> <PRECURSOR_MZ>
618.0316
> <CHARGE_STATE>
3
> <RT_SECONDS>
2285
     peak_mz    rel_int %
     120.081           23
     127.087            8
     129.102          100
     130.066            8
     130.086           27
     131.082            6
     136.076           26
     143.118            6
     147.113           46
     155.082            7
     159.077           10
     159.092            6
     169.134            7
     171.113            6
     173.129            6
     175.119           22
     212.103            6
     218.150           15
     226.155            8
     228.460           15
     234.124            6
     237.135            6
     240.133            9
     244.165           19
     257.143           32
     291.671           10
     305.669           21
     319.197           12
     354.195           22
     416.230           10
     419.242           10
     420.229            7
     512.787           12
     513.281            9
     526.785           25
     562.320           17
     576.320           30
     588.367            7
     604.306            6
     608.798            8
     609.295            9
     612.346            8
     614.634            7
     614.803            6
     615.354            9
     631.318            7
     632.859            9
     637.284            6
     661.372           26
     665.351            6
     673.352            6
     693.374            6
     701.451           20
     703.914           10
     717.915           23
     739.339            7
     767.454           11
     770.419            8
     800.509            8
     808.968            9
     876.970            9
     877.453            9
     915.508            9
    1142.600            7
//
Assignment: RYVPVKGDHVIGIVTAK - almost certain, 99%
PTMs: none
Elemental formula: C85H142N24O22
Intensity explained: 49%
Bond coverage: 11 of 16
Source protein: Exosome complex component RRP40 (EXOSC3, Q9NQT5)
Species: Homo sapiens
Matched peaks: y1 147.11, y2 218.15, y3 319.20, y6 588.37, y7 701.45, y8 800.51, b3 419.24, b5 615.35, b8 915.51, b9^2+ 526.79, b10^2+ 576.32, b11^2+ 632.86, b12^2+ 661.37, b13^2+ 717.92, b14^2+ 767.45, y1-H2O 129.10, y1-NH3 130.09, b15-H2O^2+ 808.97, precursor-NH3^3+ 612.35, Imm-Y 136.08

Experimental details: Sample origin: Homo sapiens. Nuclear extracts (5 mg) immunoprecipitated with mNeonGreen-Trap magnetic agarose beads, on-bead trypsin/LysC digestion, C18 StageTip desalting; label-free nanoLC-MS/MS on Orbitrap Exploris 480. The sample: strain: HEK-293T; material: nuclear extract; extract: mNeonGreen-Trap immunoprecipitation. For digestion, trypsin was used. Data were collected with HCD fragmentation on Orbitrap Exploris 480.